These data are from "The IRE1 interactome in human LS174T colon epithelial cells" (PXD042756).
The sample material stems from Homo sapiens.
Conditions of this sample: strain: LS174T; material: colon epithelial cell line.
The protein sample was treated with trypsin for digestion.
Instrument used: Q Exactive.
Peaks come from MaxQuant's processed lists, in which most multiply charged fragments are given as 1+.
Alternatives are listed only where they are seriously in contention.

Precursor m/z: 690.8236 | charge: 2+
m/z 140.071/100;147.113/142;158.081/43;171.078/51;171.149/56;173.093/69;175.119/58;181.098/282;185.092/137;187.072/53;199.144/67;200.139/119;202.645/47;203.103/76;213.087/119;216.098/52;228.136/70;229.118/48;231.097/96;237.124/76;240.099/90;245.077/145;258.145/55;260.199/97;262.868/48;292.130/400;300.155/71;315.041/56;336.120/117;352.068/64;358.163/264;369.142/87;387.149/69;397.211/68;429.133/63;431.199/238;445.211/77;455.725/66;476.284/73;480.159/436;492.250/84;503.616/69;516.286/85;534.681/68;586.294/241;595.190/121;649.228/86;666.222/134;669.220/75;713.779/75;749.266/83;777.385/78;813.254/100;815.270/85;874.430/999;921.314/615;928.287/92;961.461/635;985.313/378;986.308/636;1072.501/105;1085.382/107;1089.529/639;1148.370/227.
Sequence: YQQSPGEDTSLR
Match probability: 99%
Also possible: nothing close
Chemical formula: C57H89N17O23; Matched intensity: 29%; Backbone bonds with an ion: 5 of 11; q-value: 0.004; Organism: Homo sapiens; Neutral mass: 1379.633 Da
Assignments: 175.119 y1, 292.130 b2, 476.284 y4, 874.430 y8, 961.461 y9, 1072.501 y10-NH3, 1089.529 y10